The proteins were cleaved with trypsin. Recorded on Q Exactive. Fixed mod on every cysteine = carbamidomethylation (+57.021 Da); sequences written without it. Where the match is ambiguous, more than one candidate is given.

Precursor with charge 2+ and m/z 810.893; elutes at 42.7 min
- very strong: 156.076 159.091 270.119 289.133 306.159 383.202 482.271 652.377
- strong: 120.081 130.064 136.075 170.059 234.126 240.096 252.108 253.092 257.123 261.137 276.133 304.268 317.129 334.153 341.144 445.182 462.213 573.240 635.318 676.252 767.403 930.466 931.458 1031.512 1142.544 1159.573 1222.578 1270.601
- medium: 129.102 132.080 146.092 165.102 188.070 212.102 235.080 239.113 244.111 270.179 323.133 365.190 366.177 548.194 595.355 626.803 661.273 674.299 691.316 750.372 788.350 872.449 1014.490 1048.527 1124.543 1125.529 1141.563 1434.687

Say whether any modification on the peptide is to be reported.
No.

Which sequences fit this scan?
1. WFQQTYDGIVLNH: secure

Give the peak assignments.
m/z 156.08: y1
m/z 270.12: y2
m/z 383.20: y3
m/z 482.27: y4
m/z 595.36: y5
m/z 652.38: y6
m/z 767.40: y7
m/z 930.47: y8
m/z 1031.51: y9
m/z 1159.57: y10
m/z 1434.69: y12
m/z 334.15: b2
m/z 462.21: b3
m/z 691.32: b5
m/z 252.11: y2-H2O
m/z 253.09: y2-NH3
m/z 365.19: y3-H2O
m/z 366.18: y3-NH3
m/z 750.37: y7-NH3
m/z 1014.49: y9-NH3
m/z 1141.56: y10-H2O
m/z 1142.54: y10-NH3
m/z 1270.60: y11-NH3
m/z 635.32: y11-H2O^2
m/z 445.18: b3-NH3
m/z 573.24: b4-NH3
m/z 306.16: a2
m/z 257.12: int. QQ
m/z 270.18: int. GIV
m/z 276.13: int. FQ
m/z 120.08: imm. F
m/z 136.08: imm. Y
m/z 159.09: imm. W

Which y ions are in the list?
y1, y2, y3, y4, y5, y6, y7, y8, y9, y10 and y12.

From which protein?
Ribosomal protein RPL11 (TGGT1_309820, A0A125YTH4), residues 163 to 175.

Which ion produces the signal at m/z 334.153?
m/z 334.153 is due to b2, that is, the first 2 residues (WF), charge 1+.